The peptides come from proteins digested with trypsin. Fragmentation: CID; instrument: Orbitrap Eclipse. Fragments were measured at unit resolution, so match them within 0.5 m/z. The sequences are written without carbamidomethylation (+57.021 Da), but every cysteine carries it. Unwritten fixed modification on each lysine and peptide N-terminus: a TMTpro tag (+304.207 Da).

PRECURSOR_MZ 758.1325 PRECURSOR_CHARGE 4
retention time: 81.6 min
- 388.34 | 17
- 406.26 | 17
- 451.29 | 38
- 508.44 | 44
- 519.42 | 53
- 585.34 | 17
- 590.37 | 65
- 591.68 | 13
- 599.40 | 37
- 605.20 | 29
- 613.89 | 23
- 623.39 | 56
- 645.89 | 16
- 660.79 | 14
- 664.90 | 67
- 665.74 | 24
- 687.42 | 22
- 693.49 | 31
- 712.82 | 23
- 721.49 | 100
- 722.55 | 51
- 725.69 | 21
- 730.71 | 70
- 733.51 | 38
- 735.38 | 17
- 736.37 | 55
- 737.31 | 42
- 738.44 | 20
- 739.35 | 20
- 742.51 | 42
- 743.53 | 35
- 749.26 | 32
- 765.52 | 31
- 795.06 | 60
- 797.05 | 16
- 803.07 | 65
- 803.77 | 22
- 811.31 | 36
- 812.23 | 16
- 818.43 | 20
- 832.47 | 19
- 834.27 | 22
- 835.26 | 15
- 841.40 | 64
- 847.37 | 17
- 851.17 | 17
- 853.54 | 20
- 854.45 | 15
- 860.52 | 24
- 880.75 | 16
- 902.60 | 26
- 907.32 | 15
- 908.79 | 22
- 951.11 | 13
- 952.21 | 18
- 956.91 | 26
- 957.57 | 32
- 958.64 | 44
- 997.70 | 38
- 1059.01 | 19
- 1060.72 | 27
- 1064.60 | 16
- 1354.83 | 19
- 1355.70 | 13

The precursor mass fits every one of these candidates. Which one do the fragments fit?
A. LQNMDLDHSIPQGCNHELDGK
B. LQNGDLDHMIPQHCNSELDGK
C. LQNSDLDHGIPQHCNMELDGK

Best fit: B
b and y ion matches: 11 for A, 23 for B and 13 for C.

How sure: very high, 99%
Fragment matches:
451.29: y1 +K
508.44: y2 +G
623.39: y3 +D
736.37: y4 +L
613.89: y8^2
795.06: y11^2 +PQH
733.51: y16^3
832.47: b5
1060.72: b7 +LD
599.40: b8^2 +H
664.90: b9^2 +M
721.49: b10^2 +I
834.27: b12^2 +PQ
902.60: b13^2 +H
693.49: b15^3 +CN
765.52: b17^3 +SE
803.07: b18^3 +L
841.40: b19^3 +D
860.52: b20^3 +G